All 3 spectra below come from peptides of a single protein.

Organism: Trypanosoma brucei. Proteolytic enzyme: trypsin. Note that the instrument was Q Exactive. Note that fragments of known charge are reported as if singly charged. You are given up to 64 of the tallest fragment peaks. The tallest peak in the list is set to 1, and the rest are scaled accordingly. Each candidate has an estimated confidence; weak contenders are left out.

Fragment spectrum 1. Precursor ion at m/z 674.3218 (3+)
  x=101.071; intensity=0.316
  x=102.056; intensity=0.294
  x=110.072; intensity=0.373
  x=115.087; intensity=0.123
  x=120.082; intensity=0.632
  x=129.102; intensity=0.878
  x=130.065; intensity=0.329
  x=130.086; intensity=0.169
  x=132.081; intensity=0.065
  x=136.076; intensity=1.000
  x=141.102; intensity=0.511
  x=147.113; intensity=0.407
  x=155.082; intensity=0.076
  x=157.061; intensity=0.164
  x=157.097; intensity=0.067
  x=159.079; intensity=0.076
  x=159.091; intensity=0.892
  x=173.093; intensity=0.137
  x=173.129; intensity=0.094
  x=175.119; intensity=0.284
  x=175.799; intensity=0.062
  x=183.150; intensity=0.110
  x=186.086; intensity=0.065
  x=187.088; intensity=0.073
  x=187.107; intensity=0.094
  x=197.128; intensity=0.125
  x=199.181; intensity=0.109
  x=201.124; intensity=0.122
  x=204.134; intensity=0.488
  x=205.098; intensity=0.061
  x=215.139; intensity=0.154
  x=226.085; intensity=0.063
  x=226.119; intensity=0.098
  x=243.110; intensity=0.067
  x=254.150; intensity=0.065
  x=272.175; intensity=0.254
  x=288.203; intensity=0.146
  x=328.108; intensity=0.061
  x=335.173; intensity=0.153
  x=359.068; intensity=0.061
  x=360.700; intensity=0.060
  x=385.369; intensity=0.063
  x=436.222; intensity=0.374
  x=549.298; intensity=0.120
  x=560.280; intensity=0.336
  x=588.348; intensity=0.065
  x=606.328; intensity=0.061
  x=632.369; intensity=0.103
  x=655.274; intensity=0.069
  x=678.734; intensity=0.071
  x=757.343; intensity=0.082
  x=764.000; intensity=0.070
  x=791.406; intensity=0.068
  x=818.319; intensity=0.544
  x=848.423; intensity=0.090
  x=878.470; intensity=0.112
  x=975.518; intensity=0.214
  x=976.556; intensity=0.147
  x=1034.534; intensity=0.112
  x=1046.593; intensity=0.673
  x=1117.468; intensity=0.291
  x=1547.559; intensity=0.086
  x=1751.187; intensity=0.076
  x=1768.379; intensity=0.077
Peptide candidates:
1. PAGMC(cam)SVDVAELNQITMGK | 0.98
Fragment annotation: y1-H2O at 129.10 | b8 at 818.32 | a2 at 141.10 | y2 at 204.13 | y1 at 147.11 | y4 at 436.22 | immonium Q at 101.07 | immonium E at 102.06 | b11 at 1117.47 | y1-NH3 at 130.09 | y3 at 335.17 | b3 at 226.12 | y2-NH3 at 187.11 | y7 at 791.41

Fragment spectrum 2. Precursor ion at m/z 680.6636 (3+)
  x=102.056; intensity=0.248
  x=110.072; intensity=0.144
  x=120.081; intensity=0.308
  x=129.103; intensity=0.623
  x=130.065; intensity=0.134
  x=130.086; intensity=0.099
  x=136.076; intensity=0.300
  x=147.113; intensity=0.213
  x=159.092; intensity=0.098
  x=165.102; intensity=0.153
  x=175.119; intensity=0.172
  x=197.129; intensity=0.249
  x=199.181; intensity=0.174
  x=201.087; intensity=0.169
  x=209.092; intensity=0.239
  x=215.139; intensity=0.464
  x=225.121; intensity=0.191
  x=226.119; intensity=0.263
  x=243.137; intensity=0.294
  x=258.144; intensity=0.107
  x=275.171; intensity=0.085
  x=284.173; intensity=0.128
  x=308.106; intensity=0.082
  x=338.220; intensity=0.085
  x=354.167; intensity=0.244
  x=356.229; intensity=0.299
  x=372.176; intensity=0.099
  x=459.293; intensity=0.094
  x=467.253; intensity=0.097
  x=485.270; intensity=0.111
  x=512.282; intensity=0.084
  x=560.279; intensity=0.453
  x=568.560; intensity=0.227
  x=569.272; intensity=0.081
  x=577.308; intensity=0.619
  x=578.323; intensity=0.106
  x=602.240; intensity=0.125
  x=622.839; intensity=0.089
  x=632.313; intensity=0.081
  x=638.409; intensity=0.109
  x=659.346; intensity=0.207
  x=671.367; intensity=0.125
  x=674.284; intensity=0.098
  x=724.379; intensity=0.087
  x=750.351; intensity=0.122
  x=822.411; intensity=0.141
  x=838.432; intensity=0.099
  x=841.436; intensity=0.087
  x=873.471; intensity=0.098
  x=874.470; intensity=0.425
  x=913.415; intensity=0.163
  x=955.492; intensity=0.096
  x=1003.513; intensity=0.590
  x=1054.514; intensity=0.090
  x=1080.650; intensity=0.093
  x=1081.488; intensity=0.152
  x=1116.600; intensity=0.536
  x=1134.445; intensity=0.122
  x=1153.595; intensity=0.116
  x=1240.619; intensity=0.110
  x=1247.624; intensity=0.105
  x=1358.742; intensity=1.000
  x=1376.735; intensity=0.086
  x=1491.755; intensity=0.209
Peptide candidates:
1. ELELAEDSPTNTEVEVHK | 0.99
Fragment annotation: y1-H2O at 129.10 | a2 at 215.14 | b2 at 243.14 | a1 at 102.06 | b3-H2O at 354.17 | y1 at 147.11 | b2-H2O at 225.12 | immonium H at 110.07 | y2 at 284.17 | y10 at 1153.60 | b4 at 485.27 | y11 at 1240.62 | y1-NH3 at 130.09 | b3 at 372.18 | b4-H2O at 467.25 | y8 at 955.49 | y7 at 841.44 | y4 at 512.28

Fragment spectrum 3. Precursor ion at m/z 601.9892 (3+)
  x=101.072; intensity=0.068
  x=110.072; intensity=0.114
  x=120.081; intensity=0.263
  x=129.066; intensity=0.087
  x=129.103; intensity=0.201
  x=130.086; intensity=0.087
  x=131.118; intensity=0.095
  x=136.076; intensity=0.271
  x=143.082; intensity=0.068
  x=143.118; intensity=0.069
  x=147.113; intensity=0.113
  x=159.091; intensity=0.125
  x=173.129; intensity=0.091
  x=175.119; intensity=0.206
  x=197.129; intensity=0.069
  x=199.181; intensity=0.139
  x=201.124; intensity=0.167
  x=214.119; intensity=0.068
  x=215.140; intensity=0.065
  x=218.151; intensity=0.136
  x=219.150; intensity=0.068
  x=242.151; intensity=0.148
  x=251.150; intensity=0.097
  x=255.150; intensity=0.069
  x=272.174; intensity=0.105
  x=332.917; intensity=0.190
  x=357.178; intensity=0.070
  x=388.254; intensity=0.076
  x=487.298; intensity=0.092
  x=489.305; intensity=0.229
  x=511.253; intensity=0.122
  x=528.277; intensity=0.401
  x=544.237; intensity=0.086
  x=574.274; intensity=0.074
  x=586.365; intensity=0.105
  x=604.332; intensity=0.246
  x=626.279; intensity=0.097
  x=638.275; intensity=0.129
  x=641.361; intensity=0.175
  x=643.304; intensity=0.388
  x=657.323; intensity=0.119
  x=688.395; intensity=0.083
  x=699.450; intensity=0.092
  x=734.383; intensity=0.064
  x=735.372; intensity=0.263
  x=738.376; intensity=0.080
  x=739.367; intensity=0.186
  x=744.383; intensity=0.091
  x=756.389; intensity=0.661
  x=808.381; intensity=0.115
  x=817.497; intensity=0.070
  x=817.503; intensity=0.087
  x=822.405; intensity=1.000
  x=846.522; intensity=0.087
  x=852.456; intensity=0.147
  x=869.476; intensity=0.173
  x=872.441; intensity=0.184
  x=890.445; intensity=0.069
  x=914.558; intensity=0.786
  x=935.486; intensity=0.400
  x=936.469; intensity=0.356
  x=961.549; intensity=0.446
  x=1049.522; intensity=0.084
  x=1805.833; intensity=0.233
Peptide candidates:
1. DIKGDNLLISMDTGIAK | 0.99
Fragment annotation: y8 at 822.41 | b7 at 756.39 | y9 at 935.49 | b6 at 643.30 | y7 at 735.37 | y6 at 604.33 | y5 at 489.31 | y1-H2O at 129.10 | b7-NH3 at 739.37 | b8 at 869.48 | a2 at 201.12 | internal-GIA at 242.15 | b8-NH3 at 852.46 | y2 at 218.15 | b5-H2O at 511.25 | y1 at 147.11 | b6-NH3 at 626.28 | y1-NH3 at 130.09 | b7-H2O at 738.38 | y4 at 388.25

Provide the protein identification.
Protein kinase, putative (Tb10.61.1880, Q388C6).

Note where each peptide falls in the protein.
PAGMCSVDVAELNQITMGK (2-20), ELELAEDSPTNTEVEVHK (45-62), DIKGDNLLISMDTGIAK (138-154).

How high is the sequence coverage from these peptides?
The protein has 284 residues and they cover 54 of them (19%).